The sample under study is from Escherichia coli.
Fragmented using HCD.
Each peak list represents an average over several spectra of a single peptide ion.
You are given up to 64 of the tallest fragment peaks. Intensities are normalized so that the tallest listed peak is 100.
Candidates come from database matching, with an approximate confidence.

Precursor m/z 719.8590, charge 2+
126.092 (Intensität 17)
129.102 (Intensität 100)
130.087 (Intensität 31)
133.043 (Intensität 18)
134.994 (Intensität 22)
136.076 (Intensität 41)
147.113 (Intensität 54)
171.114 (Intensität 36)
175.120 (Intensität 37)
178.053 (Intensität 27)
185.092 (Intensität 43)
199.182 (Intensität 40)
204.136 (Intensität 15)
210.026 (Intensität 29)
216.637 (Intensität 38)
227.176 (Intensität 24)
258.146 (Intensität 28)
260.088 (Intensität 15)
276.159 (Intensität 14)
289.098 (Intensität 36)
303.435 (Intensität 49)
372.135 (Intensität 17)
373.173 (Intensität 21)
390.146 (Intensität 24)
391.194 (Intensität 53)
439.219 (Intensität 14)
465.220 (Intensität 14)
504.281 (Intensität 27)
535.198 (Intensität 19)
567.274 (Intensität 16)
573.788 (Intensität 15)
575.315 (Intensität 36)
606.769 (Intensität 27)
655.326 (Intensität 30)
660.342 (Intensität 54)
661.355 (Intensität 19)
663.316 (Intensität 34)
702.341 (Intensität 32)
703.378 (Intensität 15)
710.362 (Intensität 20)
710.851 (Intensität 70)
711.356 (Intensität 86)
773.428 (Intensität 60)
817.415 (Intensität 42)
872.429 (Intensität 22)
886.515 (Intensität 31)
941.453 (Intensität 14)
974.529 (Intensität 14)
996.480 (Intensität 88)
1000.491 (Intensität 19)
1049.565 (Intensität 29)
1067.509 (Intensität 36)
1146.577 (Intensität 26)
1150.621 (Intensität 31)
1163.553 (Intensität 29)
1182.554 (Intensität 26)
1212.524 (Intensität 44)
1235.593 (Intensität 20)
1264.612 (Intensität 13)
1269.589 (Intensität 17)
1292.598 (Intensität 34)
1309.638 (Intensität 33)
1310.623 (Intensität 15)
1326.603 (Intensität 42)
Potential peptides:
1. C[Carbamidomethyl]QTYILGQRDGK: 99%
Modified residues: carbamidomethylation on C1
Elemental formula: C60H99N19O20S
Intensity explained: 39%
Source protein: Osmotically-inducible putative lipoprotein OsmE (osmE, P0ADB1)
Residues: 68-79
Species: Escherichia coli
Order taken from the database: C1-Q2, G7-D10
Annotated peaks:
126.092 (Intensität 17) <?>
129.102 (Intensität 100) <y1-H2O>
130.087 (Intensität 31) <y1-NH3>
133.043 (Intensität 18) <a1>
134.994 (Intensität 22) <?>
136.076 (Intensität 41) <imm. Y>
147.113 (Intensität 54) <y1>
171.114 (Intensität 36) <?>
175.120 (Intensität 37) <?>
178.053 (Intensität 27) <?>
185.092 (Intensität 43) <?>
199.182 (Intensität 40) <?>
204.136 (Intensität 15) <y2>
210.026 (Intensität 29) <?>
216.637 (Intensität 38) <?>
227.176 (Intensität 24) <?>
258.146 (Intensität 28) <?>
260.088 (Intensität 15) <?>
276.159 (Intensität 14) <?>
289.098 (Intensität 36) <b2>
303.435 (Intensität 49) <?>
372.135 (Intensität 17) <b3-H2O>
373.173 (Intensität 21) <?>
390.146 (Intensität 24) <b3>
391.194 (Intensität 53) <?>
439.219 (Intensität 14) <?>
465.220 (Intensität 14) <?>
504.281 (Intensität 27) <?>
535.198 (Intensität 19) <b4-H2O>
567.274 (Intensität 16) <?>
573.788 (Intensität 15) <?>
575.315 (Intensität 36) <?>
606.769 (Intensität 27) <?>
655.326 (Intensität 30) <?>
660.342 (Intensität 54) <y6>
661.355 (Intensität 19) <y6 isotope>
663.316 (Intensität 34) <?>
702.341 (Intensität 32) <?>
703.378 (Intensität 15) <?>
710.362 (Intensität 20) <?>
710.851 (Intensität 70) <parent-H2O++>
711.356 (Intensität 86) <parent-NH3++>
773.428 (Intensität 60) <y7>
817.415 (Intensität 42) <?>
872.429 (Intensität 22) <?>
886.515 (Intensität 31) <y8>
941.453 (Intensität 14) <?>
974.529 (Intensität 14) <?>
996.480 (Intensität 88) <?>
1000.491 (Intensität 19) <?>
1049.565 (Intensität 29) <y9>
1067.509 (Intensität 36) <?>
1146.577 (Intensität 26) <?>
1150.621 (Intensität 31) <y10>
1163.553 (Intensität 29) <?>
1182.554 (Intensität 26) <?>
1212.524 (Intensität 44) <?>
1235.593 (Intensität 20) <b10>
1264.612 (Intensität 13) <a11>
1269.589 (Intensität 17) <?>
1292.598 (Intensität 34) <b11>
1309.638 (Intensität 33) <?>
1310.623 (Intensität 15) <?>
1326.603 (Intensität 42) <?>